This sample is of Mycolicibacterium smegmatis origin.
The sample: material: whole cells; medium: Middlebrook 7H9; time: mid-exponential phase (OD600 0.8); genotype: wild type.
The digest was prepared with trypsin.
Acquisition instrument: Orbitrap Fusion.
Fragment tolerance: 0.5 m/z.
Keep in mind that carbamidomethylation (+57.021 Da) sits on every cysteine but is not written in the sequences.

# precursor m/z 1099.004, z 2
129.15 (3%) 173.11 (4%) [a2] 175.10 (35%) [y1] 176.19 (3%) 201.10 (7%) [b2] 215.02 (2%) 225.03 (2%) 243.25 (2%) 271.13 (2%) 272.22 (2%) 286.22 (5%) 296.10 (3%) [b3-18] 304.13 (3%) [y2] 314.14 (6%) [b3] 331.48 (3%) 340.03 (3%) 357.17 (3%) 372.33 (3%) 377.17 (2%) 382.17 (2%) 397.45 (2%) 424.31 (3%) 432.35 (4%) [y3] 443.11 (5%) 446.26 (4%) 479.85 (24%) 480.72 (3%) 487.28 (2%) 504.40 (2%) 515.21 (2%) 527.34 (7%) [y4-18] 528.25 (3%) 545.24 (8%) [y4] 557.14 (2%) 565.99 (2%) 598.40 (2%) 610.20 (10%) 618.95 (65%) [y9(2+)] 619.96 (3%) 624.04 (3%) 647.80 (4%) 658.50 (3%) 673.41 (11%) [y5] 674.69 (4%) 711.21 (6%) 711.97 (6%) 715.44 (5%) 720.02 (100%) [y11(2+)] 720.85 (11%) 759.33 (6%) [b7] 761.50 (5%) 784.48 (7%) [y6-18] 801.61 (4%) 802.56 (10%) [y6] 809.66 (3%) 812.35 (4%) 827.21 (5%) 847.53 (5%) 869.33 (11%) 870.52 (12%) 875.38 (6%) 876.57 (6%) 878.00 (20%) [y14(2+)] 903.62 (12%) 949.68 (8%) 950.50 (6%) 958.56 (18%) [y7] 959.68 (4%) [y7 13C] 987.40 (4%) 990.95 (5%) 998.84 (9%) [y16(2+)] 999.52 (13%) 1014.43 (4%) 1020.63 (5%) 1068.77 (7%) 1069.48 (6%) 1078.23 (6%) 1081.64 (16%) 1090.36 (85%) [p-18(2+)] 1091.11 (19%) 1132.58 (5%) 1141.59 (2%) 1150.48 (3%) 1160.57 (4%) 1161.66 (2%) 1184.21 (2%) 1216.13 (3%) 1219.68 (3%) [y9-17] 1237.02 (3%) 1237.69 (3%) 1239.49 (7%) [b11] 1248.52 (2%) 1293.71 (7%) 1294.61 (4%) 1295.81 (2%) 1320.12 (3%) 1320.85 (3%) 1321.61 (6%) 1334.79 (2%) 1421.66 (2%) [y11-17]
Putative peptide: AEIENSDSDYDREKLQER, probability 99%
Modifications: none | Chemical formula: C89H141N27O38 | Intensity explained: 53% | Bond coverage: 12 of 17 | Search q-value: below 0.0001